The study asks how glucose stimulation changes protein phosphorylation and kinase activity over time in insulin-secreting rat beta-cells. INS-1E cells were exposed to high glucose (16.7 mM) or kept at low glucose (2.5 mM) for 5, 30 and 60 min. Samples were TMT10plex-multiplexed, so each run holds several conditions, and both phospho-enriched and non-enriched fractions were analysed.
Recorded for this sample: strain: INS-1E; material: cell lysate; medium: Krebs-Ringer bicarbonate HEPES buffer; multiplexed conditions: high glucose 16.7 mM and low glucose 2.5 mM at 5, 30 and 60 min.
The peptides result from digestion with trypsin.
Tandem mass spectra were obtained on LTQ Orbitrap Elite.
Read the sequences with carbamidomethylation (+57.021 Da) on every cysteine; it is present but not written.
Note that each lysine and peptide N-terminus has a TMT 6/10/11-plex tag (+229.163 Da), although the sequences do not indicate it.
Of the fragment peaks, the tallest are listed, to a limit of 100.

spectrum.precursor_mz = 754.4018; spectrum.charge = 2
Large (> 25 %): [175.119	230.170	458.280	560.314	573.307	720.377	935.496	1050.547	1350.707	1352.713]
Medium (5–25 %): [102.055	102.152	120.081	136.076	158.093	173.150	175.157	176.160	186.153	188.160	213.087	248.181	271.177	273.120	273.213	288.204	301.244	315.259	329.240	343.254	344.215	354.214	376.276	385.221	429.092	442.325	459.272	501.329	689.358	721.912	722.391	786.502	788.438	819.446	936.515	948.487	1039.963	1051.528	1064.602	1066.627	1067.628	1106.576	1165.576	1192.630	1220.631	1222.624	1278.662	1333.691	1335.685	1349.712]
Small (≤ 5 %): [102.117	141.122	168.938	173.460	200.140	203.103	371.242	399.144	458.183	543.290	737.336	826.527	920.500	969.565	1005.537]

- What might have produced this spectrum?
  * LDDFVETGNIR, confident

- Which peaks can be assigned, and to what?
  102.055 immonium E | 120.081 immonium F | 158.093 y1-NH3 | 175.119 y1 | 230.170 tag ion | 271.177 y2-NH3 | 273.120 int. TGN | 288.204 y2 | 315.259 a1 | 343.254 b1 | 385.221 y3-NH3 | 458.280 b2 | 459.272 y4 | 543.290 y5-NH3 | 560.314 y5 | 573.307 b3 | 689.358 y6 | 720.377 b4 | 819.446 b5 | 935.496 y8 | 948.487 b6 | 1333.691 b10

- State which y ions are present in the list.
  y1, y2, y4, y5, y6 and y8.

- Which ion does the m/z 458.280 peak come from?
  m/z 458.280 represents b2, namely the first 2 residues (LD), charge 1+.

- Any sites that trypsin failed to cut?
  There are none.

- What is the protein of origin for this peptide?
  Lysosome membrane protein 2 (Scarb2, P27615), residues 392 to 402.